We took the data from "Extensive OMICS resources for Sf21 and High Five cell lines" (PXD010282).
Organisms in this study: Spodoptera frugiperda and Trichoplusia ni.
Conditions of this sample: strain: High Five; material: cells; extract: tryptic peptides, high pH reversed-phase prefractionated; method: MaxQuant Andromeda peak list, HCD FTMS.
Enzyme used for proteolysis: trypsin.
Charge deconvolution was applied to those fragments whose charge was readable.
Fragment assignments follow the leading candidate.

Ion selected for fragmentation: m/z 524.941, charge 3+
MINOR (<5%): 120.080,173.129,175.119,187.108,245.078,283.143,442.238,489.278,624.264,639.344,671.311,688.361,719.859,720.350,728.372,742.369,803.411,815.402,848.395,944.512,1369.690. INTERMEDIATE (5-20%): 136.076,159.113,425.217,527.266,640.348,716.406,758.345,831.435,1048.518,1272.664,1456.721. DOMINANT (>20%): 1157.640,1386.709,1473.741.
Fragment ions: y14 = 1473.741; y13 = 1386.709; y11 = 1157.640; y7 = 716.406; y14-NH3 = 1456.721; y12 = 1272.664; y8 = 831.435; a2 = 159.113; y14-H2O^2 = 728.372; y13-NH3 = 1369.690; b2 = 187.108; y1 = 175.119; y4 = 489.278; y9 = 944.512; b3-H2O = 283.143; DGRI internal = 442.238
ID: VSNDGRIN(+0.98)GGLNLSR
ID confidence: 0.99
Other contenders: none
PTMs: deamidation on N8
Molecular formula: C63H109N23O24
Calculated monoisotopic mass: 1571.8016 Da
Cleavages seen: 9 of 14
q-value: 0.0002